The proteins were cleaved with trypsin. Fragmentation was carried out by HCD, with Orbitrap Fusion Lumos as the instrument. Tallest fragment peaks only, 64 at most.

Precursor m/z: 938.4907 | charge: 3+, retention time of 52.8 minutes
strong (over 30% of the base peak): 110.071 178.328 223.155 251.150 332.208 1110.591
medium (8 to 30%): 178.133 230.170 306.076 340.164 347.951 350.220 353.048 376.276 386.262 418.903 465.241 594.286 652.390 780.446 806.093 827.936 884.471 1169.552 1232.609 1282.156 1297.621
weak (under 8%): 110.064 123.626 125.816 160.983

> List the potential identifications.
{"HLVDEPQNLIK[TMT6plex]QNC[Carbamidomethyl]DQFEK[TMT6plex]": "near certain"}

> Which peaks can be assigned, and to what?
251.150 [b2+], 223.155 [a2+], 110.071 [imm(H)], 1110.591 [y14++], 332.208 [b3-H2O+], 230.170 [tag ion], 376.276 [y1+], 827.936 [y9++], 884.471 [y10++], 350.220 [b3+], 1282.156 [y17++], 465.241 [b4+], 780.446 [y4+], 652.390 [y3+], 594.286 [b5+], 1169.552 [y7+], 1232.609 [y16++], 1297.621 [y8+], 340.164 [PQN internal]